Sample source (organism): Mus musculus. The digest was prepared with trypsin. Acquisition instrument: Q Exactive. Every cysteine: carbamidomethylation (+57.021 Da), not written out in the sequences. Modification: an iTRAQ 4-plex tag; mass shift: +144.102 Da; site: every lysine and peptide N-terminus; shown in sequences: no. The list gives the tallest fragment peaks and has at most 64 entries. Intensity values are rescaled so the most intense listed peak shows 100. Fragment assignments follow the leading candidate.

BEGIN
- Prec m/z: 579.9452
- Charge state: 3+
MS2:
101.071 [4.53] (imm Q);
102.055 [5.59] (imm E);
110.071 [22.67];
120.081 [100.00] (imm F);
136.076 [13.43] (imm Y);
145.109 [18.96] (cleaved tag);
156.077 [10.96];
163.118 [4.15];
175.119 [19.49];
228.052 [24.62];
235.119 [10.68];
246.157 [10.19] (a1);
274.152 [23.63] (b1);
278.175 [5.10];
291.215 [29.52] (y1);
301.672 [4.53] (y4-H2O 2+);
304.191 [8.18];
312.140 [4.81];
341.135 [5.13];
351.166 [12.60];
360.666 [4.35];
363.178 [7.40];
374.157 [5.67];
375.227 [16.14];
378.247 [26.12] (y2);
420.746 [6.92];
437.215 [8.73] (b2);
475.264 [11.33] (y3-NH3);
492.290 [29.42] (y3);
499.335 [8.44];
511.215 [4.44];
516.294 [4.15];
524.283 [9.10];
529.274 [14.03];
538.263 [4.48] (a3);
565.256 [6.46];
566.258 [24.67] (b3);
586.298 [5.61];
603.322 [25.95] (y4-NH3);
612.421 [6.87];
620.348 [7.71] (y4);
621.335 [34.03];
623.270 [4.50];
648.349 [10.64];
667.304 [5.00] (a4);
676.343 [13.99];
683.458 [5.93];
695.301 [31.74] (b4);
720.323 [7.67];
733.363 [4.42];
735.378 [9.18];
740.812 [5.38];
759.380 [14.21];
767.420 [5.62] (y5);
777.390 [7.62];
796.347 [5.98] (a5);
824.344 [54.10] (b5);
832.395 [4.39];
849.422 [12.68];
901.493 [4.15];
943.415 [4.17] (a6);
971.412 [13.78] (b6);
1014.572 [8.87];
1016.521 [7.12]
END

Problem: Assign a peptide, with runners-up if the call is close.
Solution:
1. EYEEEFFQNSK | 0.99

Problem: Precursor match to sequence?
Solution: Error 0.0 ppm vs. calculated m/z 579.9452.